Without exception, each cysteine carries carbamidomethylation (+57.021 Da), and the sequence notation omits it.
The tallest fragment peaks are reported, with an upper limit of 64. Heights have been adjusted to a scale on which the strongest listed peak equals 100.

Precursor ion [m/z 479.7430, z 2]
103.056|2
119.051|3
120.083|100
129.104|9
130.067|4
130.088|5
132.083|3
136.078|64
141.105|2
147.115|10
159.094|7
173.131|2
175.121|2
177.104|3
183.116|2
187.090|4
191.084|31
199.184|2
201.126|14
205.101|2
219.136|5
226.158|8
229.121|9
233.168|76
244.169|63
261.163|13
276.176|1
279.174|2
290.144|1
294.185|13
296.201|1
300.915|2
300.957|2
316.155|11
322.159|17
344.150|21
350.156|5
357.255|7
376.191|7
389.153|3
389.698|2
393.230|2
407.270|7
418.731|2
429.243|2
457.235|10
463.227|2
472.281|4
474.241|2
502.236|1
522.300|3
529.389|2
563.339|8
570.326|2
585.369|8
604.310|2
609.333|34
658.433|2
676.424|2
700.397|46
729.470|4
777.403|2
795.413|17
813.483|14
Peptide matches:
#1 YWSDLFK - 99%
Formula: C48H63N9O12 | Mass error: +12.3 ppm | Intensity explained: 45% | Bond coverage: 6 of 6 | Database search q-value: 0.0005 | Neutral mass: 957.471 Da
Identified fragments:
imm(F)	120.083
y_1-H2O+	129.104
y_1-NH3+	130.088
imm(Y)	136.078
y_1+	147.115
imm(W)	159.094
y_2-H2O+	276.176
y_2+	294.185
internal-SDL	316.155
a_2+	322.159
b_2+	350.156
internal-DLF	376.191
internal-WSD	389.153
y_6-NH3++	389.698
y_3+	407.270
internal-SDLF	463.227
internal-WSDL	502.236
y_4+	522.300
y_5+	609.333
y_6-H2O+	777.403
y_6+	795.413

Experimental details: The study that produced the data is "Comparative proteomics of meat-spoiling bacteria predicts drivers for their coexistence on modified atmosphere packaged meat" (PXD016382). Sample conditions: material: bacterial cells; medium: meat simulation medium; time: exponential growth phase. Cleaved with trypsin. Acquisition details: instrument Q Exactive HF-X, fragmentation HCD.